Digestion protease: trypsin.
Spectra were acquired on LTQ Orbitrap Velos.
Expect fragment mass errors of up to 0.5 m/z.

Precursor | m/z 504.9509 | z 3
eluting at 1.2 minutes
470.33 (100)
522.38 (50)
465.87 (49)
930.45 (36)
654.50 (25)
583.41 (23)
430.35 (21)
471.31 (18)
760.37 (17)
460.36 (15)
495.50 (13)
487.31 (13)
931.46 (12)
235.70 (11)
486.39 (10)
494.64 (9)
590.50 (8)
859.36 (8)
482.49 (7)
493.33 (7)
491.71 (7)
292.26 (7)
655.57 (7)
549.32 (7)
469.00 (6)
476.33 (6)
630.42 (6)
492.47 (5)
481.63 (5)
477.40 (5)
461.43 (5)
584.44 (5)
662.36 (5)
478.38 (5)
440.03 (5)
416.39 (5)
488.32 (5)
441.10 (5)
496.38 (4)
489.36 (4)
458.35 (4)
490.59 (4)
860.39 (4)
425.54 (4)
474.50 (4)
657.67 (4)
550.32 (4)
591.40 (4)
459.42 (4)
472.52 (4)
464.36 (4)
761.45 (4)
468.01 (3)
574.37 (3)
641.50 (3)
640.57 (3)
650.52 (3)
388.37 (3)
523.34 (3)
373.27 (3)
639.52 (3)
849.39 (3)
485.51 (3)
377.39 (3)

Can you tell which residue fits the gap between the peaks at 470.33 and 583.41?
The separation is 113.08, consistent with leucine or isoleucine (L/I) at residue mass 113.08.

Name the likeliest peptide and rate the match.
M[Oxidation]ALLEADVALPVVR [firm, 99%]

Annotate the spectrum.
y3+ at 373.27, y4+ at 470.33, y4++ at 235.70, y5+ at 583.41, y6+ at 654.50, y7++ at 377.39, b5+ at 574.37, b7+ at 760.37, b8+ at 859.36, b8++ at 430.35, b9+ at 930.45, b9++ at 465.87, b10++ at 522.38, y4+ isotope at 471.31, y5+ isotope at 584.44, y6+ isotope at 655.57, b7+ isotope at 761.45, b8+ isotope at 860.39, b9+ isotope at 931.46